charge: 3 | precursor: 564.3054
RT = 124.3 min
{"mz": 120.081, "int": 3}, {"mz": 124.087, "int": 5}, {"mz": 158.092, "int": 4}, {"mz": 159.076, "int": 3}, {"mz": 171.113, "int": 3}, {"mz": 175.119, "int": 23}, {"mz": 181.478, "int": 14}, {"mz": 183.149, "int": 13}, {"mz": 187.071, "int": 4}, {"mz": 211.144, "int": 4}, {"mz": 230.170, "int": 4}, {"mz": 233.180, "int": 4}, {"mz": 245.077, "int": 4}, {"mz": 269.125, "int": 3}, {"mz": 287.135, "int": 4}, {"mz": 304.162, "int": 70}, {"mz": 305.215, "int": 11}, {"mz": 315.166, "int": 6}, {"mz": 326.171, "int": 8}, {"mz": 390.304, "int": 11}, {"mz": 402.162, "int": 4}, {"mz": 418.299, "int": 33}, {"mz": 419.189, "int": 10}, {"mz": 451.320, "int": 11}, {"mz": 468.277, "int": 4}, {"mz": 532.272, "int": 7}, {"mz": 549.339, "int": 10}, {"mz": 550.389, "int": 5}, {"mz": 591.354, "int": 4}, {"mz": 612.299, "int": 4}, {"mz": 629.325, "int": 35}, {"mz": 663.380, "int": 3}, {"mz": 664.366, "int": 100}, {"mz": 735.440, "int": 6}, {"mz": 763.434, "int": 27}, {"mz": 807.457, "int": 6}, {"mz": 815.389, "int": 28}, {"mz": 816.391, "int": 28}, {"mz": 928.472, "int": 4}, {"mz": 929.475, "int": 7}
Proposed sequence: (+304.21)-IMN(+0.98)VIGEPIDER (near certain)
Calculated mass: 1689.8932 Da; Error: +0.7 ppm; Cleavages seen: 10 of 11; Precursor neutral mass: 1689.894 Da; Order not shown by the fragments: G6-E7
Fragment ions: 158.092 y1-NH3+; 159.076 int. GE-CO; 171.113 int. IG; 175.119 y1+; 183.149 int. PI-CO; 187.071 int. GE; 211.144 int. PI; 245.077 int. DE; 287.135 y2-NH3+; 304.162 y2+; 305.215 cleaved tag; 315.166 y5++; 326.171 int. PID; 390.304 a1+; 402.162 y3-NH3+; 418.299 b1+; 419.189 y3+; 532.272 y4+; 549.339 b2+; 612.299 y5-NH3+; 629.325 y5+; 664.366 b3+; 735.440 a4+; 763.434 b4+; 815.389 y7+; 816.391 y7+ isotope; 928.472 y8+

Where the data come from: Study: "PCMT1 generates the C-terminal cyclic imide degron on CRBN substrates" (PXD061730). Species listed for the study: Homo sapiens and Mus musculus. Experimental condition: run type: fraction series; material: hippocampus; tmt channels: wild type and Crbn knockout mice (4 each); fraction: 7. Proteins were digested with trypsin. Instrument: Orbitrap Eclipse (fragmentation by HCD).